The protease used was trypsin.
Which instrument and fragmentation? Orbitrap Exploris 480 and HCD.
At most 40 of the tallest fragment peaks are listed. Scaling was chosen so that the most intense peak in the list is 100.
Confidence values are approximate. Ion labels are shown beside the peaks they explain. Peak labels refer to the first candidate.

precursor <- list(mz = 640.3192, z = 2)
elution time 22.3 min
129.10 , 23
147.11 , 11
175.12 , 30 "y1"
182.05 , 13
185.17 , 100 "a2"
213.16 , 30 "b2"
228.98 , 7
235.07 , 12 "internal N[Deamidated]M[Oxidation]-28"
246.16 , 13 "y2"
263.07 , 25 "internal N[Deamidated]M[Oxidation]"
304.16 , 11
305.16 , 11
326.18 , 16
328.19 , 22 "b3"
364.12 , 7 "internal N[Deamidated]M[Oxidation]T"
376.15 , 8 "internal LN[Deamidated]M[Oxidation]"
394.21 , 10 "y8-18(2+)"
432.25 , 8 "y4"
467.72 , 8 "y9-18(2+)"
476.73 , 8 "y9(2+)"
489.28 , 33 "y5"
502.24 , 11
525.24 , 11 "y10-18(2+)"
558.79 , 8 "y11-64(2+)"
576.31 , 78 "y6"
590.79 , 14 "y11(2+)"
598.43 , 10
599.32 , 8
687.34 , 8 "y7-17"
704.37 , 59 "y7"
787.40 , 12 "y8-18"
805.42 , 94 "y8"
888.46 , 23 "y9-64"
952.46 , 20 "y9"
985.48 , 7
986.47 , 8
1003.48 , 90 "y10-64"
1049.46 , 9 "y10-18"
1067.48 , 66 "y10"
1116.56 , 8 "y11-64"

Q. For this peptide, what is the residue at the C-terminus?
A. R, arginine.

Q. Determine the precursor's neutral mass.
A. 1278.624 Da. Working: subtract the proton mass 1.00728 from the m/z, then multiply by 2.

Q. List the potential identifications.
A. VLN[Deamidated]M[Oxidation]TQSGSVAR
Est. probability: 0.99